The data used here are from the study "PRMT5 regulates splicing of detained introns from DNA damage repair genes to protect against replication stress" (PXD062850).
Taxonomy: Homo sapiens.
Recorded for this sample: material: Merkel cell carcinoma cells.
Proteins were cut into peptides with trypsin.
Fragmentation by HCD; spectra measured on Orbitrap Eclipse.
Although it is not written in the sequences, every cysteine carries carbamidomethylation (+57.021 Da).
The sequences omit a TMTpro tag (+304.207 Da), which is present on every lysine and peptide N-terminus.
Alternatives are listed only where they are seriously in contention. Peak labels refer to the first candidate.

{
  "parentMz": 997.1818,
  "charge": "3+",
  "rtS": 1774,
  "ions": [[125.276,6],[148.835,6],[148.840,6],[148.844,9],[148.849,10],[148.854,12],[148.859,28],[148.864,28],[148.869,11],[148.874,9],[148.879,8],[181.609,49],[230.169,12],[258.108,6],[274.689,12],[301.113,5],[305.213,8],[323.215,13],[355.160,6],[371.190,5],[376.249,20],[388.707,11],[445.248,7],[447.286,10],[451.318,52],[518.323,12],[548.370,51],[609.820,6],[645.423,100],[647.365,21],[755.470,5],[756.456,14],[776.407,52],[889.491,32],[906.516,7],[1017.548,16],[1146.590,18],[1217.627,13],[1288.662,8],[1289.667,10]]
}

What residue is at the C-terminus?
Lysine (K).

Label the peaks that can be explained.
y_1 +K	451.318
y_2 +P	548.370
y_2^2	274.689
y_3 +P	645.423
y_3^2	323.215
b_1 +A	376.249
b_2 +A	447.286
b_3 +A	518.323
b_4 +E	647.365
b_5 +E	776.407
b_6 +L	889.491
b_7 +Q	1017.548
b_8 +E	1146.590
b_9 +A	1217.627
b_10 +A	1288.662
y_4-18	755.470
y_4-17	756.456
int. QE	258.108
int. ENG	301.113
int. ELQ	371.190
intact tag	305.213
b_10 M+1	1289.667

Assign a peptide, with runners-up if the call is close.
#1 AAAEELQEAAGAGDGATENGVQPPK, confident

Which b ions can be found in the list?
b1, b2, b3, b4, b5, b6, b7, b8, b9 and b10.

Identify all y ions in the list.
y1, y2 and y3.